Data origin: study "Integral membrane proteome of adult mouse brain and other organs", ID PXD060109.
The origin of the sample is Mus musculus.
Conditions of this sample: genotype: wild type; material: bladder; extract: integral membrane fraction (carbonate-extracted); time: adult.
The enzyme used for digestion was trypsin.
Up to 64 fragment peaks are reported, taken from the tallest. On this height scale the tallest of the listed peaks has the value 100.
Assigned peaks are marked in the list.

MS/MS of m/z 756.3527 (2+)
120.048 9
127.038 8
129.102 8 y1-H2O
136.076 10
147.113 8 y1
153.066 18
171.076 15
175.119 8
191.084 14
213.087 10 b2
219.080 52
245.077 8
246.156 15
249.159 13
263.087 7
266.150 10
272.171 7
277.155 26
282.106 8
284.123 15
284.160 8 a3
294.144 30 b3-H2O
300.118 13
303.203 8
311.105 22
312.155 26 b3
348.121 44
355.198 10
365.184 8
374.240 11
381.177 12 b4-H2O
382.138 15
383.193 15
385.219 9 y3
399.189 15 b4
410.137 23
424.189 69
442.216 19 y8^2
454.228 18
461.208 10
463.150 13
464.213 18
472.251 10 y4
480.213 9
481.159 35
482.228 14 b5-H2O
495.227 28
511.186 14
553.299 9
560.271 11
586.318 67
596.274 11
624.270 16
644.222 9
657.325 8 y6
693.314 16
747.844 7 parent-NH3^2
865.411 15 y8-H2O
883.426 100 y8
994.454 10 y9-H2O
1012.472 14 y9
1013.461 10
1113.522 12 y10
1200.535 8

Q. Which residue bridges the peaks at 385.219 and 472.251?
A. Gap 87.032: serine (S), residue mass 87.032.

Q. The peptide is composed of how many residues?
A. The peptide has 14 residues.

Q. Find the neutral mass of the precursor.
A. 1510.691 Da, the result of (m/z minus 1.00728) times 2.

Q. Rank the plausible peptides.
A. [-17.0265]-QTVSTEPENASHTK
Confidence in the match: 0.99

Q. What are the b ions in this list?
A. b2, b3 and b4.

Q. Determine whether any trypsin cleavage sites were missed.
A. There are none.